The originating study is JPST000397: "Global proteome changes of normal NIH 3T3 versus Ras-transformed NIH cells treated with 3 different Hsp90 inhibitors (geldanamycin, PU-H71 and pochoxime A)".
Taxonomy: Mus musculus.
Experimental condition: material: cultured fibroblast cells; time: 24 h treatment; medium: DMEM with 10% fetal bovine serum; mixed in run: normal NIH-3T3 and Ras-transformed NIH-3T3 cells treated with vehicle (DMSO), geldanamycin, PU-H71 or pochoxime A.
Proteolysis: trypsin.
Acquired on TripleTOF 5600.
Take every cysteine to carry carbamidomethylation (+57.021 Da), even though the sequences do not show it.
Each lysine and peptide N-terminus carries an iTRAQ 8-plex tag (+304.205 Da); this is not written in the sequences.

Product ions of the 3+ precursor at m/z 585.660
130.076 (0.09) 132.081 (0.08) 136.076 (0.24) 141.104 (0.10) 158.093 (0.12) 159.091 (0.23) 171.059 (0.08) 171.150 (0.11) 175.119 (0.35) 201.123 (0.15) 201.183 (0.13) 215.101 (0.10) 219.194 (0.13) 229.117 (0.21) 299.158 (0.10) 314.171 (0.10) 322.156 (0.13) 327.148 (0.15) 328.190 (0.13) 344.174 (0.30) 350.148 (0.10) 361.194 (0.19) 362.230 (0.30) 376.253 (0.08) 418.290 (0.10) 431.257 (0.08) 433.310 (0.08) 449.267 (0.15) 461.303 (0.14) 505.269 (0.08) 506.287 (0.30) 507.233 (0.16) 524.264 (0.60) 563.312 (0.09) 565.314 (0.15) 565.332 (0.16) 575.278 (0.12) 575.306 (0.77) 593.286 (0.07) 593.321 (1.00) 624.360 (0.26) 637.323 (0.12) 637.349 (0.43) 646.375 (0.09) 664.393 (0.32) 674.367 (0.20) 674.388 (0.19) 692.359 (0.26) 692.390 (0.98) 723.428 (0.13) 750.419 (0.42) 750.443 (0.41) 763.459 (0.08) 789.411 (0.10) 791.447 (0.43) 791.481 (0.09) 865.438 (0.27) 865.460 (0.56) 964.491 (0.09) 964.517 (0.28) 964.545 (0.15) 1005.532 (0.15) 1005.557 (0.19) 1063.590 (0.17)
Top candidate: GSGSVVVDLLYWR (almost certain)
Formula: C74[13C]7H127N20[15N]O22 | Calculated monoisotopic mass: 1753.9670 Da | Matched intensity: 69% | Cleavages seen: 12 of 12 | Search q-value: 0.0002 | From protein: Isoform B of Reticulon-4 (Rtn4, Q99P72-5) | Protein positions: 164-176 | Taxon: Mus musculus | Order not fixed by the main ion series: none
Explained peaks: 593.321 b4; 692.390 b5; 575.306 b4-H2O; 524.264 y3; 865.460 y6; 637.349 y4; 791.447 b6; 750.419 y5; 175.119 y1; 664.393 a5; 362.230 b1; 344.174 y2-NH3; 506.287 b3; 964.517 y7; 136.076 Y immonium; 159.091 W immonium; 229.117 internal DL; 1005.557 b8; 361.194 y2; 674.388 b5-H2O; 1063.590 y8; 507.233 y3-NH3; 201.123 internal DL-CO; 449.267 b2; 322.156 internal YW-CO; 158.093 y1-NH3; 314.171 internal VVD; 215.101 internal VD; 350.148 internal YW; 505.269 internal DLLY; 431.257 b2-H2O; 763.459 a6